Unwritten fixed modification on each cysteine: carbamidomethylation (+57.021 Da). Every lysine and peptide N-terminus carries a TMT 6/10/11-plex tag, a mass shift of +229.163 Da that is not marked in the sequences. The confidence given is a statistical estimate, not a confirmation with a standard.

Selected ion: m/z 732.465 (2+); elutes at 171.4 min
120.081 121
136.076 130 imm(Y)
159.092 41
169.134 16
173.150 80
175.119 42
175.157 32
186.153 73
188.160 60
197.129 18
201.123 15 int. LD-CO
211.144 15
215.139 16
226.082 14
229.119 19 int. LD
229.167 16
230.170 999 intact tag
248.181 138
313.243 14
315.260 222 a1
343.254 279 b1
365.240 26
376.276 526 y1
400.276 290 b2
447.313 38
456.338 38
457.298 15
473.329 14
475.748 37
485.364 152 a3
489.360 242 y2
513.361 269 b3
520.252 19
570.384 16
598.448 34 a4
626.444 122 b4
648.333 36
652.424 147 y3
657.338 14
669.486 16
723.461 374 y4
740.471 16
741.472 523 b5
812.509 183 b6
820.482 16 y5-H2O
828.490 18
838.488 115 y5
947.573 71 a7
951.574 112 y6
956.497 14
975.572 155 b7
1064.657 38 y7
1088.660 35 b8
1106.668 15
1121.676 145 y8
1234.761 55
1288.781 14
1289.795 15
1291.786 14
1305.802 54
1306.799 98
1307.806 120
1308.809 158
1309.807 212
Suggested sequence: LGLLDAYLK [almost certain]
Mods: only the fixed ones | Elemental formula: C64[13C]8H120N12[15N]2O17 | Cleavages seen: 8 of 8 | From protein: Elongation factor 1-gamma (EEF1G, P26641) | Residues: 139-147 | Neutral mass: 1462.915 Da | Specificity: one end was not made by the enzyme

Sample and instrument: Organism(s): Homo sapiens. Cryo-pulverized tissue lysed in 8 M urea, reduced, alkylated, LysC/trypsin digested, TMT 10-plex labelled, high-pH reversed-phase fractionated (24 fractions), nanoLC C18 50 cm, 180 min gradient, Q Exactive DDA HCD. Enzymatic digestion was performed using trypsin. Spectra were acquired by HCD fragmentation; the instrument was Q Exactive.